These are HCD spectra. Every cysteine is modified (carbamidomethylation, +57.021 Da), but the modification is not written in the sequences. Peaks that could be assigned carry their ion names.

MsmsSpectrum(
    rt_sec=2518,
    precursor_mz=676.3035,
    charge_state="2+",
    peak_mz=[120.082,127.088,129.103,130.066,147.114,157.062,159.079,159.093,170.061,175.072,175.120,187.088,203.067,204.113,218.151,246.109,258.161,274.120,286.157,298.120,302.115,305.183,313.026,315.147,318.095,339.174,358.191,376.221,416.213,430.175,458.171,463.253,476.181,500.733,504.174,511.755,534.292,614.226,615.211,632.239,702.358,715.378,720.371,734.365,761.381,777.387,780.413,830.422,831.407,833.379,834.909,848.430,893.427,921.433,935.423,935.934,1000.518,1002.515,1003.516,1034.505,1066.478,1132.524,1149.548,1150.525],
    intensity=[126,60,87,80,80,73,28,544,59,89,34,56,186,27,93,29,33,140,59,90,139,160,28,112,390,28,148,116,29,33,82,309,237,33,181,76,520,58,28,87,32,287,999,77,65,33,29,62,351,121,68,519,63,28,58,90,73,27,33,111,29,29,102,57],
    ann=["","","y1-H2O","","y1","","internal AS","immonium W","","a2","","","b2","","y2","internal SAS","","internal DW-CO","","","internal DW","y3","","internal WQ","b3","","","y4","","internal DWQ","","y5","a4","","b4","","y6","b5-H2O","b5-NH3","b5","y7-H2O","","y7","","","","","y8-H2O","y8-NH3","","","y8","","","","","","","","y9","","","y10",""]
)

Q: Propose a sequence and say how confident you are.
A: SDDWQWASASAK
ID confidence: almost certain, 99%